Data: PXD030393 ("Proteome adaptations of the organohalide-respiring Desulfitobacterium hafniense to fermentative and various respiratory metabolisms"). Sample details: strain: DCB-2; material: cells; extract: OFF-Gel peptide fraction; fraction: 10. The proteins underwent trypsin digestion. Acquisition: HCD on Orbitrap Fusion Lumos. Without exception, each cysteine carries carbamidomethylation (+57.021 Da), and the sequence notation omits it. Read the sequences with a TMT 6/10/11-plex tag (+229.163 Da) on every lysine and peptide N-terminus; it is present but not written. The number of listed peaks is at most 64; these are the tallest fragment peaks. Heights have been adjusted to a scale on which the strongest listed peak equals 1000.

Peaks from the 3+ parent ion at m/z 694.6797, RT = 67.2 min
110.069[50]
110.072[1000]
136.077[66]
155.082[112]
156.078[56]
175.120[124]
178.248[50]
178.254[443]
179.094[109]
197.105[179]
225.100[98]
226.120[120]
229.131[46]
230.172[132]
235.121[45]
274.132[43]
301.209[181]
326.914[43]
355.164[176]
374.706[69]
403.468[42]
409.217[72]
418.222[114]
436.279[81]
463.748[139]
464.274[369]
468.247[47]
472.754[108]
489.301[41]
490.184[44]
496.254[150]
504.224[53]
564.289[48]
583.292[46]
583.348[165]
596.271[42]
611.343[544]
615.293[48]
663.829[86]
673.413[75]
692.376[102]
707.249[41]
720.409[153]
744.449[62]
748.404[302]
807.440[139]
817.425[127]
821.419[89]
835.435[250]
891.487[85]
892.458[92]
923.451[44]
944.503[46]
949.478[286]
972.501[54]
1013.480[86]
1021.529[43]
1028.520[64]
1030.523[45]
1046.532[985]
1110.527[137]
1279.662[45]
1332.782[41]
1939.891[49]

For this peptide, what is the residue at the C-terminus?
Arginine (R).

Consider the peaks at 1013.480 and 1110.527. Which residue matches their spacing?
The residue matching the gap of 97.047 is proline (P), residue mass 97.053.

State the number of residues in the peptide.
Its length is 16 residues.

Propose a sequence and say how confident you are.
AYFHSHPGAELM[Oxidation]SYAR (prob. 99%)

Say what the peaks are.
m/z 175.120: y1
m/z 496.254: y4
m/z 1013.480: y9
m/z 1110.527: y10
m/z 301.209: b1
m/z 464.274: b2
m/z 611.343: b3
m/z 748.404: b4
m/z 374.706: b4++
m/z 835.435: b5
m/z 418.222: b5++
m/z 972.501: b6
m/z 663.829: b10++
m/z 229.131: y2-NH3
m/z 692.376: y6-CH4SO
m/z 821.419: y7-CH4SO
m/z 892.458: y8-CH4SO
m/z 949.478: y9-CH4SO
m/z 1046.532: y10-CH4SO
m/z 615.293: y11-H2O++
m/z 817.425: b5-H2O
m/z 436.279: a2
m/z 583.348: a3
m/z 720.409: a4
m/z 807.440: a5
m/z 944.503: a6
m/z 155.082: PG internal
m/z 197.105: HS-CO internal
m/z 225.100: HS internal
m/z 226.120: PGA internal
m/z 235.121: HP internal
m/z 355.164: PGAE internal
m/z 468.247: PGAEL internal
m/z 110.072: imm. H
m/z 136.077: imm. Y
m/z 230.172: intact tag

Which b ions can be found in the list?
b1, b2, b3, b4, b5, b6 and b10.